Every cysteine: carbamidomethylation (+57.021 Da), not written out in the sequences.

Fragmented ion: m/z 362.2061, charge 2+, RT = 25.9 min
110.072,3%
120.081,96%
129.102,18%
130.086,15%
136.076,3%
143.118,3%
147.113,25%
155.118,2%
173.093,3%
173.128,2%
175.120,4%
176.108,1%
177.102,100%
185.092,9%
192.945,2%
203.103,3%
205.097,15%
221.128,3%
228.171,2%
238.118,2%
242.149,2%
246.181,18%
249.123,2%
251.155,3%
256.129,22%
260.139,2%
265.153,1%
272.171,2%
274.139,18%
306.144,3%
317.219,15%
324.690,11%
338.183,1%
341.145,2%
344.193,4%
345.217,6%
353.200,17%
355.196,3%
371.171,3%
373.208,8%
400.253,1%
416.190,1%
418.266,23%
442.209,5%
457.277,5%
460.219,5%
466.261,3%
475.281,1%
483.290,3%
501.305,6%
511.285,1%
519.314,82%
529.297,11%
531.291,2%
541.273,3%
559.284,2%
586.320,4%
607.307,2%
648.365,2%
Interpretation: GFTTAVK - almost certain, 98%
Mods: none
Formula: C33H54N8O10
Theoretical neutral mass: 722.3963 Da
Share of listed intensity explained: 85%
Neutral mass: 722.398 Da
Order taken from the database: G1-F2
Peak assignments: 120.081 -> Imm-F, 129.102 -> y(1)-H2O, 130.086 -> y(1)-NH3, 147.113 -> y(1), 173.093 -> int TA, 177.102 -> a(2), 185.092 -> int TT-H2O, 203.103 -> int TT, 205.097 -> b(2), 221.128 -> int FT-CO, 228.171 -> y(2)-H2O, 246.181 -> y(2), 249.123 -> int FT, 251.155 -> y(5)-H2O++, 256.129 -> int TTA-H2O, 274.139 -> int TTA, 306.144 -> b(3), 317.219 -> y(3), 324.690 -> y(6)-H2O++, 353.200 -> p-H2O++, 373.208 -> int TTAV, 400.253 -> y(4)-H2O, 418.266 -> y(4), 460.219 -> b(5)-H2O, 501.305 -> y(5)-H2O, 519.314 -> y(5), 559.284 -> b(6)-H2O

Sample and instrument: Sample: Homo sapiens. The protease here was trypsin. How were the ions fragmented? By HCD.